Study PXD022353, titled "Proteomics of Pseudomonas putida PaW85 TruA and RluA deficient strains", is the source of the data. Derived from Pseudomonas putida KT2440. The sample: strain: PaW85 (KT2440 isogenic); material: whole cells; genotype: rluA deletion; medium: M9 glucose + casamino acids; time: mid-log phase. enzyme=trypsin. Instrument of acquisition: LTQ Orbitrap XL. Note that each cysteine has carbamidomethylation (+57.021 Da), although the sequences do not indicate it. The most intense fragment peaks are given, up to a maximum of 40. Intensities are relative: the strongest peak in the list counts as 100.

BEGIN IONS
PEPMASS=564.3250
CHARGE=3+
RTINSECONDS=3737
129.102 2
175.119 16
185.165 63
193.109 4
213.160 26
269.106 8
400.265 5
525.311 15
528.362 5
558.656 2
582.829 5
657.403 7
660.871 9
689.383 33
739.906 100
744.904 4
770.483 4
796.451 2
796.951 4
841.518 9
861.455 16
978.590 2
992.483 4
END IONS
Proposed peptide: VLTGGVDAHALEKPKR 0.99
Molecular formula: C74H127N23O22 | Theoretical neutral mass: 1689.9526 Da | Mass error: +0.3 ppm | Matched intensity: 88% | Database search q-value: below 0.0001 | Taxon: Pseudomonas putida | Order not fixed by the main ion series: G5-V6, P14-K15
Peak labels:
mz,ion
175.119,y1
400.265,y3
528.362,y4
657.403,y5
770.483,y6
841.518,y7
978.590,y8
525.311,y9++
582.829,y10++
660.871,y12++
689.383,y13++
739.906,y14++
796.451,y15++
213.160,b2
185.165,a2
558.656,parent-NH3+++